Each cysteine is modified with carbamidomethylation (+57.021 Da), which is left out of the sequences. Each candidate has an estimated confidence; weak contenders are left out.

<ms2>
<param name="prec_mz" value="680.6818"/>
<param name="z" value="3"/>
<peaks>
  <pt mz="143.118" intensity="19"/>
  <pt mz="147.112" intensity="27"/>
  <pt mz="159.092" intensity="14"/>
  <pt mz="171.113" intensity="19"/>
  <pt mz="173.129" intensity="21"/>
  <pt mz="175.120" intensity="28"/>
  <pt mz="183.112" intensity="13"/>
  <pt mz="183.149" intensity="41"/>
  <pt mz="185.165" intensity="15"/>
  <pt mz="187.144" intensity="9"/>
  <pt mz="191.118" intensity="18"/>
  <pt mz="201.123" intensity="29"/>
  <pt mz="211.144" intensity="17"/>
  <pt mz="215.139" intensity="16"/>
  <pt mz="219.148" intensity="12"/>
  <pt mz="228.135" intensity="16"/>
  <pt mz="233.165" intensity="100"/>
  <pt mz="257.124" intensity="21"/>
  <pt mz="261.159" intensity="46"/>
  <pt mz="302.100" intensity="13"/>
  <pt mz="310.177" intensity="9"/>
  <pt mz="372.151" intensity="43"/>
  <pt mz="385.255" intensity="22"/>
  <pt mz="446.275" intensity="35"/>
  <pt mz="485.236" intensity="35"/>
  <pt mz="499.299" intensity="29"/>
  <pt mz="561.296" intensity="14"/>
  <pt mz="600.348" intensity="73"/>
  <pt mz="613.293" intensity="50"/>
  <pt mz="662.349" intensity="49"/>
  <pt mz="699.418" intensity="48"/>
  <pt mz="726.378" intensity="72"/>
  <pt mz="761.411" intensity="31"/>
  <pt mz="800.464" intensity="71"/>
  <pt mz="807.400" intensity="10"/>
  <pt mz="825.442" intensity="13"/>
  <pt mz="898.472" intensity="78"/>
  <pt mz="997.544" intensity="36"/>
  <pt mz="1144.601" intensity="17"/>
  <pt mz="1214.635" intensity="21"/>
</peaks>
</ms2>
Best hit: IFASFNDTFVHVTDLTGR [0.90]
Mods: none; Intensity explained: 35%; Bond coverage: 9 of 17; From protein: 40S ribosomal protein S14 (BJF96_g1594, A0A2J8EM92); Protein positions: 33-50; Order not shown by the fragments: I1-F2, A3-T8, L15-G17
Peak identities:
  233.165 a2
  898.472 y8
  662.349 y6
  261.159 b2
  997.544 y9
  446.275 y4
  761.411 y7
  175.120 y1
  1144.601 y10
  561.296 y5

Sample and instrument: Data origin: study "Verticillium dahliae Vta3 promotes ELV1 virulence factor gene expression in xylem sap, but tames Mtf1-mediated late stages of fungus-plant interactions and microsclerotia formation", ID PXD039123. Origin (species): Verticillium dahliae JR2. The study examines how the transcription factor Vta3 of the tomato wilt fungus Verticillium dahliae controls virulence genes and the regulator Mtf1. For proteomics, GFP-Trap pull-downs from the wild type, a free-GFP strain and a Vta3-GFP strain tested whether Mtf1 co-purifies with Vta3. Mycelium grown 5 days in potato dextrose medium; protein extraction, GFP-Trap agarose pull-down, chloroform-methanol extraction, trypsin digest with RapiGest, StageTip cleanup; nanoLC-MS/MS on Q Exactive HF (HCD), MaxQuant/Perseus label-free analysis. The sample: strain: JR2; material: mycelium; medium: potato dextrose medium; time: 5 days growth; extract: GFP-Trap pull-down eluate. Digested with trypsin. Acquisition was done on Q Exactive HF. Fragments with a clear isotope pattern were recalculated as singly charged ions.